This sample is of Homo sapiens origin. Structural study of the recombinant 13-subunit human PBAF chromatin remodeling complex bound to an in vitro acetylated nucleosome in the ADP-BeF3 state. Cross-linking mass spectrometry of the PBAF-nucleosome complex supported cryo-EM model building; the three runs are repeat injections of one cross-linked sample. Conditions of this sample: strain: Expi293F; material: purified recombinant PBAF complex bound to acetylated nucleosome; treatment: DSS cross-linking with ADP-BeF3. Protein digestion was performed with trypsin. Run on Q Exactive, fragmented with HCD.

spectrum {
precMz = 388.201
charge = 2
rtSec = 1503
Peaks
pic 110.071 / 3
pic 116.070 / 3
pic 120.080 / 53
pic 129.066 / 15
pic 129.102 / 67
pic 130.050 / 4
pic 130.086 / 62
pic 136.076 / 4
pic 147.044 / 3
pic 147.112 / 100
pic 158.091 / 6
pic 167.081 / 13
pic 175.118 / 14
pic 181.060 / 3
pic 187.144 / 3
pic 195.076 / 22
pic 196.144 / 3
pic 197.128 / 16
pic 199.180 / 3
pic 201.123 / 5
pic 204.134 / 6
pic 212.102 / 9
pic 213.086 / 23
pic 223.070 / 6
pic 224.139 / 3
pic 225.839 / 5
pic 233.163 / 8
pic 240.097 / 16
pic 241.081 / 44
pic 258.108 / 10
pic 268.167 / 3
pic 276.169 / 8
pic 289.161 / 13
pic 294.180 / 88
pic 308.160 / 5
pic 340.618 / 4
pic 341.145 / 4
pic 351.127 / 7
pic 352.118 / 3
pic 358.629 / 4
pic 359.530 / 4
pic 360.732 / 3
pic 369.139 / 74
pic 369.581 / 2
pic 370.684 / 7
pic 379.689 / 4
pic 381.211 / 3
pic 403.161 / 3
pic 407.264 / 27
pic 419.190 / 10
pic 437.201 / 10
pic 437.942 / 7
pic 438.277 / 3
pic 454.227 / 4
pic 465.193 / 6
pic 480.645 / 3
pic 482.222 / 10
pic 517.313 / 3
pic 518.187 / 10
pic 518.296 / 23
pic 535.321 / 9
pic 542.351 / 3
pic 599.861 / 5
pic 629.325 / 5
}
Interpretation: EE[Dehydrated]GAIFK
How sure: low, 60%
Next best: E[Dehydrated]EGAIFK (very low, 30%)
Annotated peaks for the first candidate: immonium F at 120.080, internal-GA at 129.066, y1-H2O at 129.102, y1-NH3 at 130.086, y1 at 147.112, a2 at 213.086, b2-H2O at 223.070, internal-E[Dehydrated]GA at 240.097, b2 at 241.081, y5++ at 268.167, y2-H2O at 276.169, y2 at 294.180, a4 at 341.145, b4-H2O at 351.127, b4 at 369.139, prec-NH3++ at 379.689, y3 at 407.264, a5 at 454.227, b5 at 482.222, y5-NH3 at 518.296, y5 at 535.321, y6-NH3 at 629.325